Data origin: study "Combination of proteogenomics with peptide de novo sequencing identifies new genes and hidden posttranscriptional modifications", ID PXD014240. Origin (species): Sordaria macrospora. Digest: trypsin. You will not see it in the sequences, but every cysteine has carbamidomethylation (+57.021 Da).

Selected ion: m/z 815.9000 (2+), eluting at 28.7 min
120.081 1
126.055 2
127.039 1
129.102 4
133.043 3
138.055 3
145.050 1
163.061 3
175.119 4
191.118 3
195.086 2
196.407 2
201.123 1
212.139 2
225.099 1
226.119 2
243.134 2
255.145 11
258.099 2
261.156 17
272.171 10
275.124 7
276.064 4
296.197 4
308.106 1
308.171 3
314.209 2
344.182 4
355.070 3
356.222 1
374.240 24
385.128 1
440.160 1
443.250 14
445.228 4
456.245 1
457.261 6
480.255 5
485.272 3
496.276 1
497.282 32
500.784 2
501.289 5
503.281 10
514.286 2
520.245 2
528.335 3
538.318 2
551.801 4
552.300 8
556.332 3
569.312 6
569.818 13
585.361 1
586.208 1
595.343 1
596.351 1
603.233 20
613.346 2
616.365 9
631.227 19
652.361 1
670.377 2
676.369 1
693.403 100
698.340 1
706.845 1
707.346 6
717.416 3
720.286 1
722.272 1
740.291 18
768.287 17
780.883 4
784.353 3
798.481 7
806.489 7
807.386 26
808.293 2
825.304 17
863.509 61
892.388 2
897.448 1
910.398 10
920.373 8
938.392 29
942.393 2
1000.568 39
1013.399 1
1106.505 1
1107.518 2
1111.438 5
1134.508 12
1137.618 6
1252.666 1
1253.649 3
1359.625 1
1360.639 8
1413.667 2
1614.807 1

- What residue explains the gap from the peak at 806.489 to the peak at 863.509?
  Here the gap is 57.020, a match for glycine (G) with its residue mass of 57.021.

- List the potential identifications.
  - AFCDHHGIPVPQPR (near certain, 99%)

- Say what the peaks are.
  imm F (120.081), imm C(cam) (133.043), y1 (175.119), a2 (191.118), internal HG (195.086), internal PQ (226.119), y2-NH3 (255.145), y2 (272.171), internal HH (275.124), internal CD (276.064), internal FC (308.106), internal HGI (308.171), internal HHGI (445.228), y4-NH3 (480.255), y4 (497.282), y9^2 (500.784), y10^2 (569.312), y5 (596.351), a5 (603.233), b5 (631.227), y6 (693.403), y12^2 (706.845), a6 (740.291), b6 (768.287), y7 (806.489), precursor-NH3^2 (807.386), b7 (825.304), y8 (863.509), a8 (910.398), b8-H2O (920.373), b8 (938.392), y9 (1000.568), b10 (1134.508), y10 (1137.618), b12 (1359.625)

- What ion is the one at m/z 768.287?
  The annotation at m/z 768.287 is b6, which stands for the first 6 residues (AFCDHH), charge 1+.

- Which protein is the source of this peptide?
  MSC1 protein (SMACR_07332, A0A8S8ZCX6), residues 139 to 152.